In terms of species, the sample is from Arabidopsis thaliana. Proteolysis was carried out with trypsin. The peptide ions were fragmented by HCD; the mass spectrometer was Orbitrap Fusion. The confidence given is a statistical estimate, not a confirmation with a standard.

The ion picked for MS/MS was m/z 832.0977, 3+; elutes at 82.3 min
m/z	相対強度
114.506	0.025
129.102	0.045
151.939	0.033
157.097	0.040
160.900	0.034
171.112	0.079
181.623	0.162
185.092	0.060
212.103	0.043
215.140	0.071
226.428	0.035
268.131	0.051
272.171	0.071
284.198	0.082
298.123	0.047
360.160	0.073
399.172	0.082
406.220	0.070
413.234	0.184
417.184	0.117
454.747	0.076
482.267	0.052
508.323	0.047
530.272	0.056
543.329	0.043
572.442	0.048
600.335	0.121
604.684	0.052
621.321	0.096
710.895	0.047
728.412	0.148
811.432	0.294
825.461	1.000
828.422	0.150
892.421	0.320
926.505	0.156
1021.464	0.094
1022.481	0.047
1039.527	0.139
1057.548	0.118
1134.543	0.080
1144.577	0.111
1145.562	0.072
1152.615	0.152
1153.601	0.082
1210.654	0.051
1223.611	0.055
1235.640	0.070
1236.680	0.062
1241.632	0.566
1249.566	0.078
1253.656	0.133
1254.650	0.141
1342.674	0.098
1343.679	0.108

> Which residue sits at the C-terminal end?
Residue: arginine (R).

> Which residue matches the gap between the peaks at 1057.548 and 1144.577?
The match is serine (S): gap 87.029, residue mass 87.032.

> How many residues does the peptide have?
24 amino acid residues.

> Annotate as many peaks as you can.
y2 (272.171); y5 (543.329); y8 (728.412); y9 (825.461); y9 2+ (413.234); y10 (926.505); y11 (1057.548); y12 (1144.577); y13 (1241.632); y13 2+ (621.321); y14 (1342.674); b5 (600.335); b7 (811.432); b7 2+ (406.220); b8 2+ (454.747); b9 (1039.527); b10 (1152.615); b11 (1253.656); y13-H2O (1223.611); b4-NH3 (482.267); b11-H2O (1235.640); int PS-CO (157.097); int PS (185.092); int PN (212.103); int LT (215.140); int TPSM (417.184); b11 13C (1254.650); y14 13C (1343.679)

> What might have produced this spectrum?
KEIQTPNPMLTPSMTPGGAGLTPR
Reliability: 0.99
Looks chimeric with: AVLMDLEPGTM[+15.9949]DSLR [z=2] - b2 (171.112); b3 (284.198); y8 (892.421); y9 (1021.464); y10 (1134.543)